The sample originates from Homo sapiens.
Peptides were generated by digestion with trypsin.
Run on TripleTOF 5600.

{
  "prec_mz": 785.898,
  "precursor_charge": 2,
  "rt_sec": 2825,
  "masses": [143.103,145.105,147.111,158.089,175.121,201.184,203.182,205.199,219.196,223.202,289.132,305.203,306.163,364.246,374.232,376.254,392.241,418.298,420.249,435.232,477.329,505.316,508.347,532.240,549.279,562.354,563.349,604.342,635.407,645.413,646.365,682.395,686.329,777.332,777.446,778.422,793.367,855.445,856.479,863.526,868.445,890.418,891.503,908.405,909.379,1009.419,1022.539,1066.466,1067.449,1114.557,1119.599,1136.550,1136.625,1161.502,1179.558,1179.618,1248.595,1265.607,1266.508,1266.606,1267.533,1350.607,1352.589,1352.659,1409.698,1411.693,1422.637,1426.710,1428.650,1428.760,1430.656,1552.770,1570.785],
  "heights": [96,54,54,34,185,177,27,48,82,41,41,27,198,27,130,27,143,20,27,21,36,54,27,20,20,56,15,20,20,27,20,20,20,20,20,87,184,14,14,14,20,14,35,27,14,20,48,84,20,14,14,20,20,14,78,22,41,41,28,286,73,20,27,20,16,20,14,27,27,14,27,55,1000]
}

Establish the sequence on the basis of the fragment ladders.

The precursor at m/z 785.898 with charge 2+ has a neutral mass of 1569.781 Da.

For the y series, read from the C-terminus and start from water plus a proton (19.018):
y1 175.121: +156.103 = R
y2 306.163: +131.042 = M
y? 793.367: +487.204 = an open gap
y? 908.405: +115.038 = D
y? 1066.466: +158.061 = a mass that would fit A + S, or G + T
y? 1179.558: +113.092 = L/I
What is left from the last y ion to MH+: 391.23 = S with the terminal +304.21

The b ladder begins at 1.007 (a proton) and is read from the N-terminus:
b1 392.241: +391.234 = S with the terminal +304.21
b3 562.354: +170.113 = a mass that would fit A + V, or G + L/I
b5 778.422: +216.068 = a mass that would fit D + T, or E + S
b6 891.503: +113.081 = L/I
b7 1022.539: +131.036 = M

The complement of y 1066.466 lies 57.02 from b 562.354: G
The complement of y 908.405 lies 101.04 from b 562.354: T
The complement of y 306.163 lies 243.09 from b 1022.539: a mass that would fit D + Q, or E + N, or G + W

Partial sequence: (itraq8)-SLGTDLM<243.09>MR. Mass does not tell L from I, so L stands for either.

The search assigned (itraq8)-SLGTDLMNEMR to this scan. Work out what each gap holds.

- NE: calculated 243.086, observed 243.09
The whole peptide comes to 1569.780 Da, against 1569.781 measured.

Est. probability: 99%
What each peak is: [(158.089, "y1-NH3"), (175.121, "y1"), (289.132, "y2-NH3"), (306.163, "y2"), (364.246, "a1"), (392.241, "b1"), (477.329, "a2"), (562.354, "b3"), (778.422, "b5"), (793.367, "y6"), (891.503, "b6"), (908.405, "y7"), (1022.539, "b7"), (1066.466, "y9"), (1179.558, "y10"), (1248.595, "b9-NH3"), (1570.785, "parent")]